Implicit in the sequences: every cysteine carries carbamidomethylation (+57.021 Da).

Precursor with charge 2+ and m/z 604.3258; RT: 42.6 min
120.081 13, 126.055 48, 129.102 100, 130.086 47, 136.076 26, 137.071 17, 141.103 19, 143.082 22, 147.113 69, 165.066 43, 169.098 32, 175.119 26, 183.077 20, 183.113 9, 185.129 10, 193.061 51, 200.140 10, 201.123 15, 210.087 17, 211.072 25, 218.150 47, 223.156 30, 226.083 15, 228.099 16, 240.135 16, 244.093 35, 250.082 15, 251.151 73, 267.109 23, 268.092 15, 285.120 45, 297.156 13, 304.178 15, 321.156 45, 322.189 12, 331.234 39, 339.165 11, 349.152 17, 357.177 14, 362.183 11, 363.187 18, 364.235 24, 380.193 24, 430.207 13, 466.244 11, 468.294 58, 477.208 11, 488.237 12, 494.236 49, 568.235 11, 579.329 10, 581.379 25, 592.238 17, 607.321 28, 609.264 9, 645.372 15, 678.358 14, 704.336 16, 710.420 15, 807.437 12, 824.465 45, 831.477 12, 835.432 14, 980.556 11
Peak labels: y1 (147.113) | y2 (218.150) | y3 (331.234) | y4 (468.294) | y5 (581.379) | y6 (710.420) | y7 (824.465) | y9 (980.556) | b2 (228.099) | b3 (285.120) | y1-H2O (129.102) | y1-NH3 (130.086) | y2-H2O (200.140) | y2-NH3 (201.123) | y7-NH3 (807.437) | b2-H2O (210.087) | b2-NH3 (211.072) | b3-H2O (267.109) | b3-NH3 (268.092) | b6-H2O (609.264) | b8-H2O^2 (430.207) | a1 (143.082) | HLA internal (322.189) | NEL-H2O internal (339.165) | NEL internal (357.177) | ELH-H2O internal (362.183) | LHL internal (364.235) | ELH internal (380.193) | NELH internal (494.236)
Candidate sequences:
1. (+42.01)-QGGVNELHLAK - 0.65
Observed mass: 1206.637 Da

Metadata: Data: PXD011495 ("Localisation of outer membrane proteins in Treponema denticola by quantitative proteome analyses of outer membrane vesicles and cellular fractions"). The sample material stems from Treponema denticola ATCC 35405. Recorded for this sample: strain: ATCC 35405. Digestion of the proteins employed trypsin. Fragmentation was carried out by HCD, with Q Exactive as the instrument.